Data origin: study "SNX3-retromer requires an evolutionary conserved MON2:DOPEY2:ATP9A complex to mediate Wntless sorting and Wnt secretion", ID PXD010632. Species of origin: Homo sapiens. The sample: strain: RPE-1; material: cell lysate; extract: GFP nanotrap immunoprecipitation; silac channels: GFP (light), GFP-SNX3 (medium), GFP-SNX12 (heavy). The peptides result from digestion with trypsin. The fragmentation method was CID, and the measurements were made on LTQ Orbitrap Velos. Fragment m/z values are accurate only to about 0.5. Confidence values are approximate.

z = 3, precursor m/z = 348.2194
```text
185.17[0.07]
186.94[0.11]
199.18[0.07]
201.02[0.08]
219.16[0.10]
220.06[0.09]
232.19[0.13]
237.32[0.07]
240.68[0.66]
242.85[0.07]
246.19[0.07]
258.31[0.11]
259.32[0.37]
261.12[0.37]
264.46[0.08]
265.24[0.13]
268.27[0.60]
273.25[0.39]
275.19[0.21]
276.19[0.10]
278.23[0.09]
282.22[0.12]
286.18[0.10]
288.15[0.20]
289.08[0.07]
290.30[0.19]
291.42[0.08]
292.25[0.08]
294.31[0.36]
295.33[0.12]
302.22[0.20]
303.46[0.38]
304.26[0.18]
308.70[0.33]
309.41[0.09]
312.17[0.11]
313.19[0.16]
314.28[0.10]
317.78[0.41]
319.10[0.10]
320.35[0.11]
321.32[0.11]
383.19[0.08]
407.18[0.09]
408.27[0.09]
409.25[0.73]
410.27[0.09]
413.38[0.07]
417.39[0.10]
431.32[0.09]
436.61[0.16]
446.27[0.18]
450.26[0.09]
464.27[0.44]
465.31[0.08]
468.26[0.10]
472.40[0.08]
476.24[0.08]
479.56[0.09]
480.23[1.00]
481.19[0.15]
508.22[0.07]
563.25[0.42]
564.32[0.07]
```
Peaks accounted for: 240.68 (y4²⁺); 282.22 (b5²⁺); 290.30 (y5²⁺); 294.31 (y2); 317.78 (b6²⁺); 409.25 (y3); 410.27 (y3 iso1); 464.27 (b4); 465.31 (b4 iso1); 480.23 (y4); 481.19 (y4 iso1); 563.25 (b5); 564.32 (b5 iso1)
Peptide: SR(+6)LTVADIR(+6) (good, 95%)
Modified residues: a heavy SILAC label on R2 and a heavy SILAC label on R9
Theoretical neutral mass: 1041.6334 Da
Mass error: +2.9 ppm
Share of listed intensity explained: 40%
Cleavages seen: 4 of 8
From protein: Glucose-6-phosphate 1-dehydrogenase (G6PD, P11413)
Protein positions: 73-81
Taxon: Homo sapiens
Neutral mass: 1041.636 Da
Residues the ladder does not order: S1-T4, I8-R9